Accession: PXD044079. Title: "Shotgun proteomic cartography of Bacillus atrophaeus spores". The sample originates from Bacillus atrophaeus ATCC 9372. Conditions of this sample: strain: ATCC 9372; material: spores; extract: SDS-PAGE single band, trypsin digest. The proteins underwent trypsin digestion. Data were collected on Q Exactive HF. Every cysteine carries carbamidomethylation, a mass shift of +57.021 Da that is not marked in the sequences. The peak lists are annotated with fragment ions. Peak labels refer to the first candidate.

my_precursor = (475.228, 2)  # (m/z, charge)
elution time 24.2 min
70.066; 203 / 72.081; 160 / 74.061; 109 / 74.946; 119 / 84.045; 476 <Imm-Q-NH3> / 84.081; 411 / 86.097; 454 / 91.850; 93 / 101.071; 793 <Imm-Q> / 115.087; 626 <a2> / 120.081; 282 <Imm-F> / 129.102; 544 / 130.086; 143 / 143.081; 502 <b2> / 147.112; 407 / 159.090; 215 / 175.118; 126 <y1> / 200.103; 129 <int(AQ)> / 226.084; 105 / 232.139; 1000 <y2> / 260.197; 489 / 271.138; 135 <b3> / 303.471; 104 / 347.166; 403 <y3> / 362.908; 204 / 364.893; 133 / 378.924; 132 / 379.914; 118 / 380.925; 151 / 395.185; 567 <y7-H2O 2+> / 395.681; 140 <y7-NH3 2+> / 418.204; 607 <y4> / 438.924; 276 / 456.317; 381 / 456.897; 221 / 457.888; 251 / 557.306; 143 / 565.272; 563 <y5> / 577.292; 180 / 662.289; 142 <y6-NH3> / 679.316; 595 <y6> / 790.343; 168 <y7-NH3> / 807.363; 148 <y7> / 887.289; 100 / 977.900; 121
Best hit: AAQNFADGR [secure, 99%]
Mods: none | Chemical formula: C39H60N14O14 | Monoisotopic mass: 948.4413 Da | Bond coverage: 7 of 8 | Protein match: Spore cortex protein (BATR1942_11680, A0ABM5LZT9) | Neutral mass: 948.441 Da